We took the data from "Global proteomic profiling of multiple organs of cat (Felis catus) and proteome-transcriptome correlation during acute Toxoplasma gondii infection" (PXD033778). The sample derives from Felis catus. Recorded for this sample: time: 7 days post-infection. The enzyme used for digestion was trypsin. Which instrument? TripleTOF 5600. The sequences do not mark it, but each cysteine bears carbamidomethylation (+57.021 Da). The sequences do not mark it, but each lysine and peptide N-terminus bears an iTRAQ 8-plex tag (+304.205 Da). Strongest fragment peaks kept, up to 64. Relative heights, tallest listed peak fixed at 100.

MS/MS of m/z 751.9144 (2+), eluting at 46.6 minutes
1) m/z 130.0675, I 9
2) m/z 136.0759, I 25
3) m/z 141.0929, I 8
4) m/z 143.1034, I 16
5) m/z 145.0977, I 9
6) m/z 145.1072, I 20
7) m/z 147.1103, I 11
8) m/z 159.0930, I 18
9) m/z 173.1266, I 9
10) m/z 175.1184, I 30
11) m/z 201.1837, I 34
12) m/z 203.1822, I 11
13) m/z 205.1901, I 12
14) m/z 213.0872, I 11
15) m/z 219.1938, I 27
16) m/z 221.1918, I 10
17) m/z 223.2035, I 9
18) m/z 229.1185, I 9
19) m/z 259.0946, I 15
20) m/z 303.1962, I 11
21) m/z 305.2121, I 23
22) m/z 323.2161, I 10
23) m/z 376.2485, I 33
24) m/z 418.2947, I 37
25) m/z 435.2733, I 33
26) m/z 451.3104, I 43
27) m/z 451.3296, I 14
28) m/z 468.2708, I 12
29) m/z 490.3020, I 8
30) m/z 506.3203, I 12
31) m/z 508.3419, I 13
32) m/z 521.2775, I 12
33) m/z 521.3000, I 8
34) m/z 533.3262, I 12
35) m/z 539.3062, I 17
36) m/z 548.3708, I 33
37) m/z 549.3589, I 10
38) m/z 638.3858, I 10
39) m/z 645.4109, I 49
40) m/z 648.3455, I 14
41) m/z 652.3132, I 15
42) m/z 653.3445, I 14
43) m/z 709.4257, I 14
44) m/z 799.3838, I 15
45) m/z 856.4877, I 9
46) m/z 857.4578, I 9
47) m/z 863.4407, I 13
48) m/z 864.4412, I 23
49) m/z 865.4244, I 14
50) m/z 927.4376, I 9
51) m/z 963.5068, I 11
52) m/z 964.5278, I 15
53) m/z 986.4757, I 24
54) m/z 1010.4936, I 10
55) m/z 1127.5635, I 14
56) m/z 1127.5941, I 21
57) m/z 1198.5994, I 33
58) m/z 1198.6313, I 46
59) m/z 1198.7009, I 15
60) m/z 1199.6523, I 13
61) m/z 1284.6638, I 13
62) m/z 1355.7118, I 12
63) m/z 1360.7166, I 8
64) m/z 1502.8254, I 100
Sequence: AYVAFPDFLR [very strong, 99%]
Formula: C66[13C]7H107N16[15N]O17 | Calculated mass: 1501.8236 Da | Precursor error: -6.2 ppm | Share of listed intensity explained: 29% | Bond coverage: 7 of 9 | Source protein: P-type domain-containing protein (F8, A0ABI7Z2Y0) | Taxon: Felis catus
Assigned peaks:
1) m/z 130.0675, I 9, annotation unknown
2) m/z 136.0759, I 25, annotation imm Y
3) m/z 141.0929, I 8, annotation unknown
4) m/z 143.1034, I 16, annotation unknown
5) m/z 145.0977, I 9, annotation unknown
6) m/z 145.1072, I 20, annotation unknown
7) m/z 147.1103, I 11, annotation unknown
8) m/z 159.0930, I 18, annotation unknown
9) m/z 173.1266, I 9, annotation unknown
10) m/z 175.1184, I 30, annotation y1
11) m/z 201.1837, I 34, annotation unknown
12) m/z 203.1822, I 11, annotation unknown
13) m/z 205.1901, I 12, annotation unknown
14) m/z 213.0872, I 11, annotation unknown
15) m/z 219.1938, I 27, annotation unknown
16) m/z 221.1918, I 10, annotation unknown
17) m/z 223.2035, I 9, annotation unknown
18) m/z 229.1185, I 9, annotation unknown
19) m/z 259.0946, I 15, annotation unknown
20) m/z 303.1962, I 11, annotation unknown
21) m/z 305.2121, I 23, annotation cleaved tag
22) m/z 323.2161, I 10, annotation unknown
23) m/z 376.2485, I 33, annotation b1
24) m/z 418.2947, I 37, annotation unknown
25) m/z 435.2733, I 33, annotation y3
26) m/z 451.3104, I 43, annotation unknown
27) m/z 451.3296, I 14, annotation unknown
28) m/z 468.2708, I 12, annotation unknown
29) m/z 490.3020, I 8, annotation unknown
30) m/z 506.3203, I 12, annotation unknown
31) m/z 508.3419, I 13, annotation unknown
32) m/z 521.2775, I 12, annotation unknown
33) m/z 521.3000, I 8, annotation b2-H2O
34) m/z 533.3262, I 12, annotation unknown
35) m/z 539.3062, I 17, annotation b2
36) m/z 548.3708, I 33, annotation unknown
37) m/z 549.3589, I 10, annotation unknown
38) m/z 638.3858, I 10, annotation b3
39) m/z 645.4109, I 49, annotation unknown
40) m/z 648.3455, I 14, annotation unknown
41) m/z 652.3132, I 15, annotation unknown
42) m/z 653.3445, I 14, annotation unknown
43) m/z 709.4257, I 14, annotation b4
44) m/z 799.3838, I 15, annotation unknown
45) m/z 856.4877, I 9, annotation b5
46) m/z 857.4578, I 9, annotation unknown
47) m/z 863.4407, I 13, annotation unknown
48) m/z 864.4412, I 23, annotation unknown
49) m/z 865.4244, I 14, annotation unknown
50) m/z 927.4376, I 9, annotation unknown
51) m/z 963.5068, I 11, annotation unknown
52) m/z 964.5278, I 15, annotation y8
53) m/z 986.4757, I 24, annotation unknown
54) m/z 1010.4936, I 10, annotation unknown
55) m/z 1127.5635, I 14, annotation unknown
56) m/z 1127.5941, I 21, annotation y9
57) m/z 1198.5994, I 33, annotation unknown
58) m/z 1198.6313, I 46, annotation unknown
59) m/z 1198.7009, I 15, annotation unknown
60) m/z 1199.6523, I 13, annotation unknown
61) m/z 1284.6638, I 13, annotation unknown
62) m/z 1355.7118, I 12, annotation unknown
63) m/z 1360.7166, I 8, annotation unknown
64) m/z 1502.8254, I 100, annotation prec